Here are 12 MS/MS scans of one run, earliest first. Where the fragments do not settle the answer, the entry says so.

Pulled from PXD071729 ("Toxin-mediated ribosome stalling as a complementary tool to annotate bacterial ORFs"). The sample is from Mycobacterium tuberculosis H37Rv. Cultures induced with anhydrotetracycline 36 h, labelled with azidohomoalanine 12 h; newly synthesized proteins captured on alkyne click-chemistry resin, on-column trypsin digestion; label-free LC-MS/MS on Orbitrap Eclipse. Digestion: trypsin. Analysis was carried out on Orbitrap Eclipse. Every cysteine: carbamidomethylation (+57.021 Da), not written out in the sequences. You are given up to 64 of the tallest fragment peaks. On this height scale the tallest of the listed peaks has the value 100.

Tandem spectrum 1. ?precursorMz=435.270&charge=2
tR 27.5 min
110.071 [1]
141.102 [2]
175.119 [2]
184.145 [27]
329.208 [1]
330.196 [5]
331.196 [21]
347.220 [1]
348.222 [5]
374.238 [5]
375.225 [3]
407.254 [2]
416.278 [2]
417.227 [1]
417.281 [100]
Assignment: RLQLSPR (prob. 60%)
Marked peaks:
y1: 175.119

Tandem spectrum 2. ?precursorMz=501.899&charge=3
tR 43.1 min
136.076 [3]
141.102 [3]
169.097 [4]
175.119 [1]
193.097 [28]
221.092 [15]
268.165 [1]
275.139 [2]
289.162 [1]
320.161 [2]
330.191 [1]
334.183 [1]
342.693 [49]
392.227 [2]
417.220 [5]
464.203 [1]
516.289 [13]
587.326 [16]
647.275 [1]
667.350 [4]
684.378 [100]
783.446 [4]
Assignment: LPSTEMM[+15.9949]VEHGEK (prob. 35%); LPSTEM[+15.9949]MVEHGEK (prob. 25%)
Marked peaks for the first candidate:
y12+++: 464.203
y11++: 647.275
Further peaks fit a co-eluting peptide: GYVPAVQNR [z=2] - y1 175.119, b2 221.092, y2 289.162, b3 320.161, y3 417.220, y4 516.289, y5 587.326, y6 684.378, y7 783.446

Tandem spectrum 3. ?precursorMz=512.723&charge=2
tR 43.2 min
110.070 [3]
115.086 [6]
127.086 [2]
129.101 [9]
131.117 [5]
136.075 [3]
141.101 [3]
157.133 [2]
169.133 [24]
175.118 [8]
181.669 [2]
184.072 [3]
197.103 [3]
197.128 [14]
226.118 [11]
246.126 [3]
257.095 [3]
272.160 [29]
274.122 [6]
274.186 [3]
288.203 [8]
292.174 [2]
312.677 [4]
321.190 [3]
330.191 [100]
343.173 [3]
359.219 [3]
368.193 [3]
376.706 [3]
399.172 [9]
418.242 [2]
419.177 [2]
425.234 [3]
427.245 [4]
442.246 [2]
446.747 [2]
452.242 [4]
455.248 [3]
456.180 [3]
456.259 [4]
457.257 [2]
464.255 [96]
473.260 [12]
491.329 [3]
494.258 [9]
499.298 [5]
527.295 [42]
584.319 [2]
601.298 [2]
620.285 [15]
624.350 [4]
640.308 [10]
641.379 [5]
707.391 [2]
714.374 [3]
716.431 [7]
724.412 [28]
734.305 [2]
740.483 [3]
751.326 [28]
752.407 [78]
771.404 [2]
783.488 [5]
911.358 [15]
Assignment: ICMGCEVR (prob. 90%)
Share of listed intensity explained: 12%; From protein: Transcriptional regulator WhiB2 (whiB2, O53353)
Marked peaks:
y1: 175.118
a2: 246.126
b2: 274.122
y2: 274.186
y7++: 456.180
y5: 620.285
y6-NH3: 734.305
y6: 751.326
y7: 911.358

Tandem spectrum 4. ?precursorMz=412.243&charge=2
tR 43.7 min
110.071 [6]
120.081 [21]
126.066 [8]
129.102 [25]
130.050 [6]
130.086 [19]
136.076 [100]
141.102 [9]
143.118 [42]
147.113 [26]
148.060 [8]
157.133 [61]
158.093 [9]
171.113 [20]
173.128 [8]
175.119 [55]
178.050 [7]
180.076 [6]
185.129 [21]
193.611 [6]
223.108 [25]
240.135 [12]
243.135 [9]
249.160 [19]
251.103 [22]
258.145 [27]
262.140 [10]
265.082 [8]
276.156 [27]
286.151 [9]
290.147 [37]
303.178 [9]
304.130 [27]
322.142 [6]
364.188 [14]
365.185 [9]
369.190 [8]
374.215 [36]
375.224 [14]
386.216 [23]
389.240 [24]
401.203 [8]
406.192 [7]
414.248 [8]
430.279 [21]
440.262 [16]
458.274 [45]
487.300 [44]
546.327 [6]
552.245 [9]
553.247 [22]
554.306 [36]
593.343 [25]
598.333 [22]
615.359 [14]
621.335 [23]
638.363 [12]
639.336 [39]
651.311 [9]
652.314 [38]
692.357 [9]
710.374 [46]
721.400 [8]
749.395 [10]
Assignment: IGVPAPGGR (prob. 95%)
Share of listed intensity explained: 15%; From protein: Putative diacyglycerol O-acyltransferase Rv1425 (Rv1425, P9WKC1)
Marked peaks:
a2: 143.118
y1-NH3: 158.093
b2: 171.113
y1: 175.119
y4++: 193.611
y4-NH3: 369.190
y4: 386.216
y6: 554.306
Further peaks fit a co-eluting peptide: RLSTYQLAQR [z=3] - y2 303.178, y3 374.215, b4 458.274, y4 487.300, y5 615.359, b5 621.335, b6 749.395

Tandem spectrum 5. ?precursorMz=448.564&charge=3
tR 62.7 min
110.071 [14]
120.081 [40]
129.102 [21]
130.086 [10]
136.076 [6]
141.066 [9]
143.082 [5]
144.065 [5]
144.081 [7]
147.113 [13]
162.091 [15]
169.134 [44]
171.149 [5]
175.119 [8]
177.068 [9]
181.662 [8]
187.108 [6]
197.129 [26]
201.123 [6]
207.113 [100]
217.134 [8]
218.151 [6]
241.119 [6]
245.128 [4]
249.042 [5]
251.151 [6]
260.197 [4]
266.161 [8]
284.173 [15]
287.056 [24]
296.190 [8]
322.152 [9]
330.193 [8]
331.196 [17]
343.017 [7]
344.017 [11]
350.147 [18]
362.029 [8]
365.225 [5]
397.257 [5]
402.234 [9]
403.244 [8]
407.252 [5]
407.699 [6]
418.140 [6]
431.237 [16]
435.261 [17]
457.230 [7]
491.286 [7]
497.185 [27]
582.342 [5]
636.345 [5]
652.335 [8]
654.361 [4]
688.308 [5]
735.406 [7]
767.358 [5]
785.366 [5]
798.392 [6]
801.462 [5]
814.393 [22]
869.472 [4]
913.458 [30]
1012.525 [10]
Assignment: SFPVVCEQLHK (prob. 99%)
Share of listed intensity explained: 43%; From protein: Glucose-6-phosphate 1-dehydrogenase 2 (zwf2, P9WN73)
Marked peaks:
immonium H: 110.071
immonium F: 120.081
y1-H2O: 129.102
y1-NH3: 130.086
y1: 147.113
a2: 207.113
y2-H2O: 266.161
y2: 284.173
y3: 397.257
y6++: 407.699
int. CEQ: 418.140
b4: 431.237
y7++: 457.230
y5-H2O: 636.345
y5: 654.361
y6: 814.393
y7: 913.458
y8: 1012.525

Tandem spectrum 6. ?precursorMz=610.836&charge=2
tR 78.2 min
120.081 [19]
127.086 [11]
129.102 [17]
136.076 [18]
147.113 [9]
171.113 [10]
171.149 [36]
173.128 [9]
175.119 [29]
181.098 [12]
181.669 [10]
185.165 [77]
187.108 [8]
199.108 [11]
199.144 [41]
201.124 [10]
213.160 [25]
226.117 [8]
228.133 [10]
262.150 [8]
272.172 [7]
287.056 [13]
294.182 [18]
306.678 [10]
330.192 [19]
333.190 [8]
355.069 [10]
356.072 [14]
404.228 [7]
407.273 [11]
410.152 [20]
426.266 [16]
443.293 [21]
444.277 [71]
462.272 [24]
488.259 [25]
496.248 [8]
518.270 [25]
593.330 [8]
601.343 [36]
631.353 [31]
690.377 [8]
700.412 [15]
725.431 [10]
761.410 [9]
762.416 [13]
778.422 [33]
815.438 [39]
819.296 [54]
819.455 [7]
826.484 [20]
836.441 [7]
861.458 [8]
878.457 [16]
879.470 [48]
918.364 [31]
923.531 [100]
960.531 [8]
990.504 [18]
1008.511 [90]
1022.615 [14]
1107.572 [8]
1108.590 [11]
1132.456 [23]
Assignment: LVETFLNAASR (prob. 99%)
Share of listed intensity explained: 32%; From protein: Conserved protein (Rv2042c, O53486)
Marked peaks:
immonium F: 120.081
y1: 175.119
a2: 185.165
b2: 213.160
y2: 262.150
y3: 333.190
y4: 404.228
y9-NH3++: 496.248
y5: 518.270
y6: 631.353
y7: 778.422
y8-H2O: 861.458
y8: 879.470
y9-H2O: 990.504
y9: 1008.511
y10: 1107.572
Further peaks fit a co-eluting peptide: CEREEDVVDVINQAR [z=3] - y4 488.259, y5 601.343, y6 700.412, y7 815.438, b6 819.296, b7 918.364, b9 1132.456

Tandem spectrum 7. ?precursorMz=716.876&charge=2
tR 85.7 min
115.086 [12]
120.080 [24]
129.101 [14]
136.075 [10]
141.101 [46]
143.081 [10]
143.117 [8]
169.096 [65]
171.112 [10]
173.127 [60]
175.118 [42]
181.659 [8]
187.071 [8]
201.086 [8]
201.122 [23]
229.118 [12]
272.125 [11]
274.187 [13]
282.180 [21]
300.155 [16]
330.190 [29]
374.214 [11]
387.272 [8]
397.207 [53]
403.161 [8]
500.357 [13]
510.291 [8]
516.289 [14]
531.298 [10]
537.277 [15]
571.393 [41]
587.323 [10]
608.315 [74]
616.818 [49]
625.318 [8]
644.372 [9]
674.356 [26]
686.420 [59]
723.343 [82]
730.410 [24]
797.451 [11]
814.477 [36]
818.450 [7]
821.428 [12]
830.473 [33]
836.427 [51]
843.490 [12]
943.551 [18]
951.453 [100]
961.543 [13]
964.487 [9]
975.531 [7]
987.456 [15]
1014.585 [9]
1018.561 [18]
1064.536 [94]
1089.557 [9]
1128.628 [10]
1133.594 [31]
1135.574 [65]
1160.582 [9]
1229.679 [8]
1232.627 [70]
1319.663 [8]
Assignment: TVPALDIDAYAQR (prob. 99%)
Share of listed intensity explained: 61%; From protein: Antitoxin Rv0298 (Rv0298, P9WJ09)
Marked peaks:
immonium Y: 136.075
int. PA-CO: 141.101
int. PA: 169.096
a2: 173.127
y1: 175.118
int. DA: 187.071
b2: 201.122
int. LD: 229.118
int. PAL: 282.180
int. ALD: 300.155
y3: 374.214
int. PALD: 397.207
int. PALDI: 510.291
y4: 537.277
y5: 608.315
y11++: 616.818
int. PALDID: 625.318
y6: 723.343
y7: 836.427
y8: 951.453
y9: 1064.536
y10: 1135.574
y11: 1232.627

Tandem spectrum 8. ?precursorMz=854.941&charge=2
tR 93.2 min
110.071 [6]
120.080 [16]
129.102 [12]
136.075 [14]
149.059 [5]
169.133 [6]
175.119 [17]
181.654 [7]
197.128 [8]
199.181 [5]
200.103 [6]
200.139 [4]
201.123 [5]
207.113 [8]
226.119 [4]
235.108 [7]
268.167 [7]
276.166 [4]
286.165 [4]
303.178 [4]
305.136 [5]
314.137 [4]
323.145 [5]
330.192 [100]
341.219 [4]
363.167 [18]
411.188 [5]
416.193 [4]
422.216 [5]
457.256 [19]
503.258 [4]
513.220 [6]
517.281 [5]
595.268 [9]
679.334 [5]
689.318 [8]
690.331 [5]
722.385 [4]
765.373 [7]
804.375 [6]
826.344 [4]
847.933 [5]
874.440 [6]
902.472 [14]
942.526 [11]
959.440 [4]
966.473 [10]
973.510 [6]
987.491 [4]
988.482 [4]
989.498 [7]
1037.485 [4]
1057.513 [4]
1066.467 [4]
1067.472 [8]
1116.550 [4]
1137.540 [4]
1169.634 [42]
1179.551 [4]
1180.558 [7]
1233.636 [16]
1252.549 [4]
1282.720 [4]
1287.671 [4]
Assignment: YAQLPVAPM[+15.9949]GFIETR (prob. 98%)
Share of listed intensity explained: 34%; From protein: Homoserine dehydrogenase (hom, P9WPX1)
Marked peaks:
immonium F: 120.080
immonium Y: 136.075
y1: 175.119
a2: 207.113
b2: 235.108
int. PVA: 268.167
y2: 276.166
b3: 363.167
y6: 722.385
y8-CH4SO: 902.472
y8: 966.473
y9-CH4SO: 973.510
b9: 987.491
y11-CH4SO: 1169.634
y11: 1233.636
y12-CH4SO: 1282.720

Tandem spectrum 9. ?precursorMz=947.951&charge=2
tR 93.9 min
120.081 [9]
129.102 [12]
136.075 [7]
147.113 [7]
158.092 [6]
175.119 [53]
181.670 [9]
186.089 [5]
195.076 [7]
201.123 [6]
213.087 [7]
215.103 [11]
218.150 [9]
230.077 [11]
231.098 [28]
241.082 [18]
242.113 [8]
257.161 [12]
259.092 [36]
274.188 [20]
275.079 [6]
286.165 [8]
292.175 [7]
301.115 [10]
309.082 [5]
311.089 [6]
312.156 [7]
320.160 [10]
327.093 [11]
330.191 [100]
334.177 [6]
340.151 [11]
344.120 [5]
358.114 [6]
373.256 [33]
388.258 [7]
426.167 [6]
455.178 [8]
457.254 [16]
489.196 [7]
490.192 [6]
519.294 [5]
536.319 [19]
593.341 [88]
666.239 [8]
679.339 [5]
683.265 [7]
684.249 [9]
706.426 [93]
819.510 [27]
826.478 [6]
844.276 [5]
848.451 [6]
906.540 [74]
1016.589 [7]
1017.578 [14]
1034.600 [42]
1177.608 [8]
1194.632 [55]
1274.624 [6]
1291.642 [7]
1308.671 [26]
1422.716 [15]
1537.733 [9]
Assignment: EEVDNNCQSILGYVVR (prob. 99%)
Share of listed intensity explained: 72%; From protein: Malate synthase G (glcB, P9WK17)
Marked peaks:
immonium Y: 136.075
y1-NH3: 158.092
y1: 175.119
int. SI: 201.123
int. VD: 215.103
int. DN: 230.077
a2: 231.098
b2-H2O: 241.082
y2-NH3: 257.161
b2: 259.092
y2: 274.188
int. NC: 275.079
int. GYV: 320.160
int. LGY: 334.177
b3-H2O: 340.151
int. DNN: 344.120
y3: 373.256
b4-H2O: 455.178
y4-NH3: 519.294
y4: 536.319
y5: 593.341
b6-H2O: 683.265
b6-NH3: 684.249
y6: 706.426
y7: 819.510
b7-NH3: 844.276
y8: 906.540
y9-H2O: 1016.589
y9-NH3: 1017.578
y9: 1034.600
y10-NH3: 1177.608
y10: 1194.632
y11-NH3: 1291.642
y11: 1308.671
y12: 1422.716
y13: 1537.733

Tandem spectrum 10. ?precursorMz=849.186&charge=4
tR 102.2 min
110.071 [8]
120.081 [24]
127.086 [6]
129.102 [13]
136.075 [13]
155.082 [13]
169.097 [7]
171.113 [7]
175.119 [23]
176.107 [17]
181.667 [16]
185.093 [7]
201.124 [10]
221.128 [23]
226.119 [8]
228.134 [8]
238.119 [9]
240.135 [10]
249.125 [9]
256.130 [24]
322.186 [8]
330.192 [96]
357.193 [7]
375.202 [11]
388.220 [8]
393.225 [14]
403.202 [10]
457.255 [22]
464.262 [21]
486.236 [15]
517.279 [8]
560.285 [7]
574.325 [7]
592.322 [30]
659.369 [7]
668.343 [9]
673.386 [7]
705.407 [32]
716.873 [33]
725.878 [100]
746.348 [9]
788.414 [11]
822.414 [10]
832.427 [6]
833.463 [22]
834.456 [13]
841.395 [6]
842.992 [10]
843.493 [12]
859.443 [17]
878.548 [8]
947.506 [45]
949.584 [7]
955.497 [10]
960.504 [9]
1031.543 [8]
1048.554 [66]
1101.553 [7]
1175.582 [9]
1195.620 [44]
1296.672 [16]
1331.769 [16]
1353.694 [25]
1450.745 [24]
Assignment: KAAEHGDLPLSFSVTNIQPAAAGSATADVSVSGPK (prob. 90%)
Share of listed intensity explained: 18%; From protein: Low molecular weight antigen MTB12 (mtb12, P9WIN7)
Marked peaks:
immonium H: 110.071
immonium F: 120.081
b3-H2O++: 127.086
y1-H2O: 129.102
y4: 388.220
b8-NH3++: 403.202
b11++: 560.285
y6: 574.325
b13-H2O++: 668.343
y7: 673.386
y8: 788.414
b8: 822.414
y9: 859.443
y10: 960.504
y11: 1031.543
b11-H2O: 1101.553
y13: 1175.582
b13: 1353.694

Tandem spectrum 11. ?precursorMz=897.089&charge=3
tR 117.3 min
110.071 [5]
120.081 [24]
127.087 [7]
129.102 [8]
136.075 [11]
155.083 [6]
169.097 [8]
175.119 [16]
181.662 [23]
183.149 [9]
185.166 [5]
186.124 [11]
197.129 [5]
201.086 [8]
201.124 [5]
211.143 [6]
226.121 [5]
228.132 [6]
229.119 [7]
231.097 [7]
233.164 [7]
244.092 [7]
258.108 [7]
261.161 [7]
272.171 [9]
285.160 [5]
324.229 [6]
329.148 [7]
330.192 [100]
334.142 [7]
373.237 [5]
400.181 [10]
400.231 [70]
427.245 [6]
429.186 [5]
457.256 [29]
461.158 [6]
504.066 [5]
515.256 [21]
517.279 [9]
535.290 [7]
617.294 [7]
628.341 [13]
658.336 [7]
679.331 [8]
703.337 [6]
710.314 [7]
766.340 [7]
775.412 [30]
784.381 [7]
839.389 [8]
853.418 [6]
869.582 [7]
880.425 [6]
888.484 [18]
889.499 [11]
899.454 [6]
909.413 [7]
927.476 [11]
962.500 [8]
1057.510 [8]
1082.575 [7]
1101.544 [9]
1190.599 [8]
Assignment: NVDAFYQAFDVTEDDALFLDPQR (prob. 90%)
Share of listed intensity explained: 36%; From protein: Probable zinc metalloprotease Zmp1 (zmp1, I6X8R2)
Marked peaks:
immonium F: 120.081
immonium Y: 136.075
y1: 175.119
a2: 186.124
b3: 329.148
int. DAF: 334.142
b4: 400.181
y3: 400.231
y4: 515.256
y5: 628.341
b6: 710.314
y6: 775.412
y7: 888.484
b8: 909.413
y9-NH3: 1057.510

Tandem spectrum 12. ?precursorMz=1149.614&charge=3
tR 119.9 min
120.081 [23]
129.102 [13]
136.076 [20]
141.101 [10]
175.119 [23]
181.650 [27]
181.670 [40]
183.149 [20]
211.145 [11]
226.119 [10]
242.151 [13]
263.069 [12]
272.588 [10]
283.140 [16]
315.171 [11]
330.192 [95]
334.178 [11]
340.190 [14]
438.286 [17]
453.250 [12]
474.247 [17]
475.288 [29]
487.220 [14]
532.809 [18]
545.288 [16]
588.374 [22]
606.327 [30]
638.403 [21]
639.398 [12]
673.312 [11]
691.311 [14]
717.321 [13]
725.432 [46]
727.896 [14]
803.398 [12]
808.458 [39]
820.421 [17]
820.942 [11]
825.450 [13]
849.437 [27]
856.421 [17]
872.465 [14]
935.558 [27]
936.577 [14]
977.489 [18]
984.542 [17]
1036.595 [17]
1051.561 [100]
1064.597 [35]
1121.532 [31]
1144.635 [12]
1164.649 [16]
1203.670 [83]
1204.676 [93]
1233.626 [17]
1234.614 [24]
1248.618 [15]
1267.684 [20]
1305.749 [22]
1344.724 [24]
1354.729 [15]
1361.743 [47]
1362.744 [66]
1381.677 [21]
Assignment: RPALTVSPIEM[+15.9949]LEADGYLLGTPANLGYISGALK (prob. 90%)
Share of listed intensity explained: 45%; From protein: Flavodoxin (Rv2771c, O33313)
Marked peaks:
y1-H2O: 129.102
immonium Y: 136.076
int. GAL: 242.151
int. PAN: 283.140
int. GYL: 334.178
b4: 438.286
y5: 475.288
int. PIEM[+15.9949]: 487.220
b10++: 532.809
y6: 588.374
b11++: 606.327
b6: 638.403
b7: 725.432
y8: 808.458
b15++: 820.421
b9: 935.558
b10: 1064.597
y12: 1203.670
y12 isotope: 1204.676
y14-NH3: 1344.724
y14: 1361.743
y14 isotope: 1362.744